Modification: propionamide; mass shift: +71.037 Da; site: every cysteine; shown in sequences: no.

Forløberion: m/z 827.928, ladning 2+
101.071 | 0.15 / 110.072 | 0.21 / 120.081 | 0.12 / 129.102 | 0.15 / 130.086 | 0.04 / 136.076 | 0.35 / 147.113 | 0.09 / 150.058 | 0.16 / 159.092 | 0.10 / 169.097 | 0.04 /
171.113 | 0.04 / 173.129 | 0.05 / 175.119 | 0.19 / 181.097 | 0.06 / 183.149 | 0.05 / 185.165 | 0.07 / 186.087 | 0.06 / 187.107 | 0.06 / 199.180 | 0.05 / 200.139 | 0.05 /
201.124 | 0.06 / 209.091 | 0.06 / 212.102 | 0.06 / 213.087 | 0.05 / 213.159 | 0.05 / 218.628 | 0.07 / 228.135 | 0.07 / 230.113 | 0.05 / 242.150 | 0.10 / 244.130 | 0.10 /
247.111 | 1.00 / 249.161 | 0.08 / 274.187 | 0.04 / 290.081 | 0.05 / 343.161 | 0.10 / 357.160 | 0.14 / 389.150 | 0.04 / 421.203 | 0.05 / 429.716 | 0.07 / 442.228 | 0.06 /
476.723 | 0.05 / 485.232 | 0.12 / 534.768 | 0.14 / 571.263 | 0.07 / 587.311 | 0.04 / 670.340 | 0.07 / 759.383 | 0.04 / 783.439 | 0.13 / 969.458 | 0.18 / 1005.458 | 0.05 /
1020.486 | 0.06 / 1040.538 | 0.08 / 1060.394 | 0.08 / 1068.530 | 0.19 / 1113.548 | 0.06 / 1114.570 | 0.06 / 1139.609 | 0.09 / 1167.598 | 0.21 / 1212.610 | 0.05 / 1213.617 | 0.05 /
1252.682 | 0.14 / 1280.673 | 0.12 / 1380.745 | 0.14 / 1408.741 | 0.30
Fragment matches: y1+ 150.058; y2+ 247.111; b5+ 571.263; b6+ 670.340; b8++ 421.203; b9+ 969.458; b9++ 485.232; b10+ 1068.530; b10++ 534.768; b11+ 1167.598; b12+ 1280.673; b13+ 1408.741; y3-H2O+ 357.160; b9-NH3++ 476.723; a10+ 1040.538; a12+ 1252.682; a13+ 1380.745; immonium Q 101.071
Interpretation: DRPMAVNGQVVIQPM (99%)
Mods: none
Molecular formula: C70H119N21O21S2
Theoretical neutral mass: 1653.8331 Da
Explained intensity: 48%
Backbone bonds with an ion: 9 of 14

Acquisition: The sample was digested using trypsin. These spectra were measured on Q Exactive.